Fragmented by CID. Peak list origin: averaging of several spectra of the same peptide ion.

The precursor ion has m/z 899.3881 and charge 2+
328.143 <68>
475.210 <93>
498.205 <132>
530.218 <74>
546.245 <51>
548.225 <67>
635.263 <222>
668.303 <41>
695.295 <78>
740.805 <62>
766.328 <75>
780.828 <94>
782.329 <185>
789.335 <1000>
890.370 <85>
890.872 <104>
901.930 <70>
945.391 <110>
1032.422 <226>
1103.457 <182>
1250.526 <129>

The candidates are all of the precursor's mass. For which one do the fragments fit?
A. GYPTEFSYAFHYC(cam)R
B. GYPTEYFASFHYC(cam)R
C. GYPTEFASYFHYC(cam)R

The peptide is GYPTEFASYFHYC(cam)R (C). Matched b and y fragment ions: 10 for A, 7 for B and 12 for C.

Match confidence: near certain
Fragment matches:
* 328.143 = int(PTE)
* 475.210 = int(PTEF)
* 498.205 = y_3
* 530.218 = b_5-18
* 546.245 = int(PTEFA)
* 548.225 = b_5
* 635.263 = y_4
* 695.295 = b_6
* 740.805 = y_11^2
* 766.328 = b_7
* 780.828 = y_12-17^2
* 782.329 = y_5
* 789.335 = y_12^2
* 890.370 = prec-18^2
* 890.872 = prec-17^2
* 945.391 = y_6
* 1032.422 = y_7
* 1103.457 = y_8
* 1250.526 = y_9